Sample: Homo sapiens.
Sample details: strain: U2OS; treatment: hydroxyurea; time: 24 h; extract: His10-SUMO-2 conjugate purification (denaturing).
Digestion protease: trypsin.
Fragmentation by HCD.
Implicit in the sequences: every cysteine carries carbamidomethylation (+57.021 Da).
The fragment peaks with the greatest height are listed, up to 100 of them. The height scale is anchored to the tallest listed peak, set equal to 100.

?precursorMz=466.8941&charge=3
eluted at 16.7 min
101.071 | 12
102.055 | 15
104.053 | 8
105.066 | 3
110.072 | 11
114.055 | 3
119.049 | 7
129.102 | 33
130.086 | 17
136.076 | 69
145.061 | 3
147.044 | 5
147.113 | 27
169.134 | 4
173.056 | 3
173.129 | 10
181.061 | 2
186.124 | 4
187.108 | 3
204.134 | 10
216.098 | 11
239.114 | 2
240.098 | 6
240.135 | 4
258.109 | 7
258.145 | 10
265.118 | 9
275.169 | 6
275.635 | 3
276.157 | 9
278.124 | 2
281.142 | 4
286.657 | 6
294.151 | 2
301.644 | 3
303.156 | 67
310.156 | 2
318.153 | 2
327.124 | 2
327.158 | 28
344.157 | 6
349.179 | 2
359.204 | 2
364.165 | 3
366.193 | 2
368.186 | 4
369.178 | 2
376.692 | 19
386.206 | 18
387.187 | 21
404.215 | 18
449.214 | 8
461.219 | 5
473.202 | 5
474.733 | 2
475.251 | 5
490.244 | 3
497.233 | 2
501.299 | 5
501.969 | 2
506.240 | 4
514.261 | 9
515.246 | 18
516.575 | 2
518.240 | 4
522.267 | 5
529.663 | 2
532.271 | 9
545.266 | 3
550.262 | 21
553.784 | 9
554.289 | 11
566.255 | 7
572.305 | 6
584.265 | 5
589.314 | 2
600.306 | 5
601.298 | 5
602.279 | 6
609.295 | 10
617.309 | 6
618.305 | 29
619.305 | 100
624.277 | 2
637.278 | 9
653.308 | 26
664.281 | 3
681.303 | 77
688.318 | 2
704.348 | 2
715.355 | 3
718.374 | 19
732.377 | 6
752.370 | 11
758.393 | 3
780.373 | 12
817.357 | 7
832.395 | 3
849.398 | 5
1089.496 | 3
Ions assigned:
147.113,y1+
276.157,y2+
404.215,y3+
532.271,y4+
619.305,y5+
310.156,y5++
718.374,y6+
553.784,y9++
618.305,y10++
449.214,b3+
550.262,b4+
275.635,b4++
681.303,b5+
780.373,b6+
129.102,y1-H2O+
130.086,y1-NH3+
258.145,y2-H2O+
386.206,y3-H2O+
387.187,y3-NH3+
514.261,y4-H2O+
515.246,y4-NH3+
601.298,y5-H2O+
602.279,y5-NH3+
301.644,y5-NH3++
832.395,y7-NH3+
545.266,y9-NH3++
609.295,y10-H2O++
664.281,b5-NH3+
265.118,a2+
522.267,a4+
653.308,a5+
461.219,precursor-NH3+++
187.108,int. VS
216.098,int. SQ
240.098,int. QE-H2O
258.109,int. QE
344.157,int. SQQ
473.202,int. SQQE
518.240,int. ERTM
101.071,immonium Q
102.055,immonium E
104.053,immonium M
136.076,immonium Y
554.289,y9++ isotope
First choice: YERTMVSQQEK (99%)
Precursor error: -0.3 ppm; Bonds covered: 10 of 10; Source protein: ATP-binding cassette sub-family D member 3 (ABCD3, P28288); Residues: 406-416; Taxon: Homo sapiens; Measured neutral mass: 1397.660 Da; Order taken from the database: none